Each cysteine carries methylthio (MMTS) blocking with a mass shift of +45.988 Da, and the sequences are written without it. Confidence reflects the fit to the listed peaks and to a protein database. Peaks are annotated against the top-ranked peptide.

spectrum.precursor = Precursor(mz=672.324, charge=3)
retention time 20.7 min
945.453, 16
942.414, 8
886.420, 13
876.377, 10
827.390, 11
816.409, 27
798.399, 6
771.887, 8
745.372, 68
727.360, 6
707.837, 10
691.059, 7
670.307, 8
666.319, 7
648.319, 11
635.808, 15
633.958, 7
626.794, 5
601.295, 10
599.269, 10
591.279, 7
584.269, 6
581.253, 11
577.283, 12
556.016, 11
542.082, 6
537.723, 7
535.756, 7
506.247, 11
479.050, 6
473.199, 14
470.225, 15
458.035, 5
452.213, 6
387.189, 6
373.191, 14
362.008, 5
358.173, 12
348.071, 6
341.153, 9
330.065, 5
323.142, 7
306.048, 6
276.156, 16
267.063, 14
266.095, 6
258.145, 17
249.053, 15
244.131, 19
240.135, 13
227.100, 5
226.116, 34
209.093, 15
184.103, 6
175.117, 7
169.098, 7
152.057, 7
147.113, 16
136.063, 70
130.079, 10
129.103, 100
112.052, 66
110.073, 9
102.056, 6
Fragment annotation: 147.11 is y1 +K; 276.16 is y2 +E; 506.25 is y4 +TE; 577.28 is y5 +A; 648.32 is y6 +A; 745.37 is y7 +P; 373.19 is y7^2; 816.41 is y8 +A; 945.45 is y9 +E; 707.84 is y13^2; 771.89 is y14^2 +K; 886.42 is y16^2 +ND; 244.13 is b2 +DK; 358.17 is b3 +N; 473.20 is b4 +D; 601.30 is b5 +K; 827.39 is b7 +PE; 942.41 is b8 +D; 535.76 is b9^2 +K; 129.10 is y1-H2O; 258.15 is y2-H2O; 387.19 is y3-H2O; 727.36 is y7-H2O; 798.40 is y8-H2O; 226.12 is b2-H2O; 227.10 is b2-NH3; 584.27 is b5-NH3; 591.28 is b10-H2O^2; 626.79 is b11-H2O^2; 666.32 is prec-H2O^3; 169.10 is AP internal; 240.14 is APA internal; 470.23 is DKPE internal; 599.27 is PEDKE internal; 670.31 is PEDKEA internal; 102.06 is E immonium
Candidates:
  DKNDKPEDKEAPAATEEK 99%
Mods: none; Bonds covered: 14 of 17; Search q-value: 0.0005; Species: Solanum tuberosum

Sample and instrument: Taxon: Solanum tuberosum. Digestion protease: trypsin. Instrument = Q Exactive.